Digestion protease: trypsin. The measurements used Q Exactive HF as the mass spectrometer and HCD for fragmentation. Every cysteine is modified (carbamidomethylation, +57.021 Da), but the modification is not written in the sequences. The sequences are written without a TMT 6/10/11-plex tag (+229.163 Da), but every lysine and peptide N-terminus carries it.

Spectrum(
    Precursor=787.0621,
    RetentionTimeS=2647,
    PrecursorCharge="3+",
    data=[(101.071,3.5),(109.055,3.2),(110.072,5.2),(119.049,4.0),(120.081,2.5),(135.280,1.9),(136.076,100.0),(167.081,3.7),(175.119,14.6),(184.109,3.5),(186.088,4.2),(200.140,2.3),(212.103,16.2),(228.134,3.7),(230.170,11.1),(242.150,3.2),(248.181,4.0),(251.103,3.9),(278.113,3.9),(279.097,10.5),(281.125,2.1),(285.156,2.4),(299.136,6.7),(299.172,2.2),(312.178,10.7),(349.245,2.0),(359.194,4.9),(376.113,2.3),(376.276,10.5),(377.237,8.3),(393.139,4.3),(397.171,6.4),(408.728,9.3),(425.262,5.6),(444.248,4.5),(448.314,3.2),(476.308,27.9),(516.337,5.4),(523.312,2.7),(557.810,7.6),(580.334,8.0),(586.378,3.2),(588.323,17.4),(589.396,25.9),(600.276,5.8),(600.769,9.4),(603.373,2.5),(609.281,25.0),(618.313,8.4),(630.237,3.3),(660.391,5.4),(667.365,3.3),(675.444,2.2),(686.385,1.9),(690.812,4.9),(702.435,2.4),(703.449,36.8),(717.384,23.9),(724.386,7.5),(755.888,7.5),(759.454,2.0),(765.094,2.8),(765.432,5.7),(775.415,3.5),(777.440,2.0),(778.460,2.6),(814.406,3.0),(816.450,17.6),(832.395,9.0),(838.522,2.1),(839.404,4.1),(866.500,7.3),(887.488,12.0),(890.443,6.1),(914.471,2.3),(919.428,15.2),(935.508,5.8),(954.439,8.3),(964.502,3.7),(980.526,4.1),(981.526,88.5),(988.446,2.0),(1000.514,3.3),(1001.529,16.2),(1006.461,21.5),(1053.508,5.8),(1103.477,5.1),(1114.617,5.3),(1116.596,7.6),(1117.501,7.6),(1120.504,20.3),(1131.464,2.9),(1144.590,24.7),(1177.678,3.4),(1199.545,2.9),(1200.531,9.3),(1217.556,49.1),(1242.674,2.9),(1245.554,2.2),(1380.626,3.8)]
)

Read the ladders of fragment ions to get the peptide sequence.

The precursor at m/z 787.0621 with charge 3+ has a neutral mass of 2358.164 Da.

From a start of water plus a proton (19.018), the y ions read from the C-terminal end:
y1 376.276: +357.258 = K(+229.16)
y2 523.312: +147.036 = M(+15.99)
y3 580.334: +57.022 = G
y4 667.365: +87.031 = S
y5 724.386: +57.021 = G
y7 954.439: +230.053 = possibly D + D
y8 1117.501: +163.062 = Y
y9 1245.554: +128.053 = Q
From the final y ion to the full peptide (MH+): 1113.62 = a gap, left open

In the b series, reading runs from the N-terminus and begins at a proton (1.007):
b? 618.313: +617.306 = a gap, left open
b? 717.384: +99.071 = V
b? 816.450: +99.066 = V
b? 887.488: +71.038 = A
b? 1001.529: +114.041 = N
b? 1114.617: +113.088 = L/I
b? 1242.674: +128.057 = Q

Sequence with mass gaps: [617.306 Da]VVANLQY[230.053 Da]GSGM[Oxidation]K. Each L may be isoleucine.

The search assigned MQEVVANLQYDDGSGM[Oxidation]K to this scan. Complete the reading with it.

617.306 = [TMT6plex]-MQE (calculated 617.305)
230.053 = DD (calculated 230.054)
Calculated mass 2358.160 Da; observed 2358.164 Da.

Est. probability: 99%
Explained peaks:
136.076 Y immonium
717.384 b4
816.450 b5
1001.529 b7
887.488 b6
230.170 intact tag
376.276 y1
618.313 b3
954.439 y7
580.334 y3
1117.501 y8
724.386 y5
890.443 y7-CH4SO
1053.508 y8-CH4SO
660.391 y5-CH4SO
516.337 y3-CH4SO
1114.617 b8
101.071 Q immonium
775.415 y6-CH4SO
667.365 y4
1242.674 b9
523.312 y2
285.156 int(VAN)
1245.554 y9
299.172 int(ANL)